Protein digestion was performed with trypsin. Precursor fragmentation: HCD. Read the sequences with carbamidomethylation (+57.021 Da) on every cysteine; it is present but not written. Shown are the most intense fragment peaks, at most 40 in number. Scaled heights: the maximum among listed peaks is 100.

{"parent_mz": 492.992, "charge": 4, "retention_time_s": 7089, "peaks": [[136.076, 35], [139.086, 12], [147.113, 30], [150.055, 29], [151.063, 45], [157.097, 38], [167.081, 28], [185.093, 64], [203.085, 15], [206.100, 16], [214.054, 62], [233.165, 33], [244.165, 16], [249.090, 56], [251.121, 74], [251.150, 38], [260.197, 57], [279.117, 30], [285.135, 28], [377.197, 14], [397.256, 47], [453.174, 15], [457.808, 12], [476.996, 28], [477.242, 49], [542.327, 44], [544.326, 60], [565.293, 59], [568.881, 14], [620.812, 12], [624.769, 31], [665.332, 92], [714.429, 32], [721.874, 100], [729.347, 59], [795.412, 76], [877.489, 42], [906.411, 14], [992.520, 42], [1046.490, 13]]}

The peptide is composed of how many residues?
It has 16 residues.

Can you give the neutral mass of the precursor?
1967.939 Da, the result of (m/z minus 1.00728) times 4.

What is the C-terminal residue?
Lysine, written K.

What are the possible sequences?
TM[Oxidation]MFLAEHDYGLFHLK (0.95)

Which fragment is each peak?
{"immonium Y": 136.076, "y1": 147.113, "b2-CH4SO": 185.093, "b2": 249.090, "int(MF-CO)": 251.121, "int(HL)": 251.150, "y2": 260.197, "int(MF)": 279.117, "int(FH)": 285.135, "y9³⁺": 377.197, "y3": 397.256, "int(AEHD)": 453.174, "y4": 544.326, "y9²⁺": 565.293, "y10-H2O²⁺": 620.812, "y11²⁺": 665.332, "y6": 714.429, "y12²⁺": 721.874, "y13²⁺": 795.412, "y7": 877.489, "y8": 992.520}